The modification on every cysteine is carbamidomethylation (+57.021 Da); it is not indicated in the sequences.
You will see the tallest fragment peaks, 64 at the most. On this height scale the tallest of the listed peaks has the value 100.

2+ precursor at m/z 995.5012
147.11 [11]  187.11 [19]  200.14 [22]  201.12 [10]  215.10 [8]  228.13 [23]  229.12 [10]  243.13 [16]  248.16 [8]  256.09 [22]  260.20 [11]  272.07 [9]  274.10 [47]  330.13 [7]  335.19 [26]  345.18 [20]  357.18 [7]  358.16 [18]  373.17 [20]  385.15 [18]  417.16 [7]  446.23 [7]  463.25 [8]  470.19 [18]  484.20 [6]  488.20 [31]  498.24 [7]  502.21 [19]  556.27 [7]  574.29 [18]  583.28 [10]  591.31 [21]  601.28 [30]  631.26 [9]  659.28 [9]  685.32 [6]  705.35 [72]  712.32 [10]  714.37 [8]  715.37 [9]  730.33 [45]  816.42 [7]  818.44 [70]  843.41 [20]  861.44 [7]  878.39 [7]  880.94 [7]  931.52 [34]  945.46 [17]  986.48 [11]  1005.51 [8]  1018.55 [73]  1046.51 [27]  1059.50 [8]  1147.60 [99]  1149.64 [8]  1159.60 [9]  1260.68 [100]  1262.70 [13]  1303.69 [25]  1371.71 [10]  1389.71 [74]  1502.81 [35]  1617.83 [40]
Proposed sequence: ASDVDLEIESLLNQQSTK
Probability correct: 99%
PTMs: none
Calculated mass: 1988.9902 Da
Error: -1.2 ppm
Intensity explained: 80%
Backbone bonds with an ion: 15 of 17
Protein: N(6)-adenosine-methyltransferase catalytic subunit METTL3 (METTL3, Q86U44)
Protein positions: 218-235
Species: Homo sapiens
Labelled peaks:
- 147.11: y1
- 248.16: y2
- 335.19: y3
- 463.25: y4
- 591.31: y5
- 705.35: y6
- 818.44: y7
- 931.52: y8
- 1018.55: y9
- 1147.60: y10
- 1260.68: y11
- 1389.71: y12
- 1502.81: y13
- 1617.83: y14
- 274.10: b3
- 373.17: b4
- 488.20: b5
- 601.28: b6
- 730.33: b7
- 843.41: b8
- 446.23: y4-NH3
- 574.29: y5-NH3
- 1371.71: y12-H2O
- 256.09: b3-H2O
- 470.19: b5-H2O
- 583.28: b6-H2O
- 712.32: b7-H2O
- 345.18: a4
- 187.11: int. DV-CO
- 200.14: int. LN-CO
- 201.12: int. SL
- 215.10: int. DV
- 228.13: int. LN
- 229.12: int. DL
- 243.13: int. LE
- 330.13: int. DVD
- 358.16: int. DLE
- 417.16: int. SDVD

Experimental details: Material from Homo sapiens was analysed. Fragmentation technique: HCD.